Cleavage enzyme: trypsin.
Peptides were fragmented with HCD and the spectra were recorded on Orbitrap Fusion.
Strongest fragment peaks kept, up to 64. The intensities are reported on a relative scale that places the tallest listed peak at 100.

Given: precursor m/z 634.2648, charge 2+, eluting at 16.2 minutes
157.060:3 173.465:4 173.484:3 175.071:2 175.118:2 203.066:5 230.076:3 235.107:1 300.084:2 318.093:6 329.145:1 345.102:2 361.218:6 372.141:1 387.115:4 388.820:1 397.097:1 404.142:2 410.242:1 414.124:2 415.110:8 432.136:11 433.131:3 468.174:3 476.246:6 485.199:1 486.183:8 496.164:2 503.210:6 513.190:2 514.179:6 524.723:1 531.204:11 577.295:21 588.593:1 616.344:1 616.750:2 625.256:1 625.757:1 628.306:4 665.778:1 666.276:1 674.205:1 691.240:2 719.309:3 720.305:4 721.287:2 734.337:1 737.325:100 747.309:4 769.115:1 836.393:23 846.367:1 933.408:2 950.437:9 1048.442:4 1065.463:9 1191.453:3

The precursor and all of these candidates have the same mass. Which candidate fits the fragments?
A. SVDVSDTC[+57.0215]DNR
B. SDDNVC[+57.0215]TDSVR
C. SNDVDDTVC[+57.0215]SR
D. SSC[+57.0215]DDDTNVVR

B. Matched b and y ion counts: 1 for A, 13 for B, 3 for C and 2 for D.

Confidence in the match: confident
Fragment ions: 175.071 [a2], 175.118 [y1], 203.066 [b2], 230.076 [internal-DN], 300.084 [b3-H2O], 318.093 [b3], 329.145 [internal-DNV], 345.102 [internal-DDN], 361.218 [y3], 404.142 [a4], 414.124 [b4-H2O], 415.110 [b4-NH3], 432.136 [b4], 476.246 [y4], 503.210 [a5], 513.190 [b5-H2O], 514.179 [b5-NH3], 524.723 [y9-NH3^2], 531.204 [b5], 577.295 [y5], 625.256 [precursor-H2O^2], 625.757 [precursor-NH3^2], 674.205 [b6-NH3], 691.240 [b6], 719.309 [y6-H2O], 737.325 [y6], 836.393 [y7], 933.408 [y8-NH3], 950.437 [y8], 1048.442 [y9-NH3], 1065.463 [y9]